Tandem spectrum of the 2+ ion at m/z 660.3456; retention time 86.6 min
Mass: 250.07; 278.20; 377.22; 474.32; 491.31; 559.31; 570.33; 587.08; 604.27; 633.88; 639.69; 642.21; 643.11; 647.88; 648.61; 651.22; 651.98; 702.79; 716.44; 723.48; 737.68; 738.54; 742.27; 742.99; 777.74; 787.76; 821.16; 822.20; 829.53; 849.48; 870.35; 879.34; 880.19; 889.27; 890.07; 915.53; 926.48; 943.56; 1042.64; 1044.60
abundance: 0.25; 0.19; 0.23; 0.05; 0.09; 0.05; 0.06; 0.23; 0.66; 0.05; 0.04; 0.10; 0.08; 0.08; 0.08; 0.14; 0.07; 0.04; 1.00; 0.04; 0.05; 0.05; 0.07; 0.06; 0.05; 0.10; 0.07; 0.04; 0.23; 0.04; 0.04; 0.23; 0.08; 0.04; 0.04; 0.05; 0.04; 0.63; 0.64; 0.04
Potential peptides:
1. [+57.0215]-GYVNLPELTEK	60%
2. another sequence or form	40%
Observed mass: 1318.677 Da
Marked peaks: y6 716.44, y7 829.53, y8 943.56, y9 1042.64, b2 278.20, b4 491.31, b5 604.27, b9 1044.60, b4-NH3 474.32, a2 250.07, a8 915.53, y3 or b3 377.22, precursor-H2O 2+ 651.22

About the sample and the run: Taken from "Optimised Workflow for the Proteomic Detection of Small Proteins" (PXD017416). Source organism: Bacillus subtilis subsp. subtilis str. 168. The digest was prepared with trypsin. Peptide fragmentation: CID. Fragment tolerance: 0.5 m/z.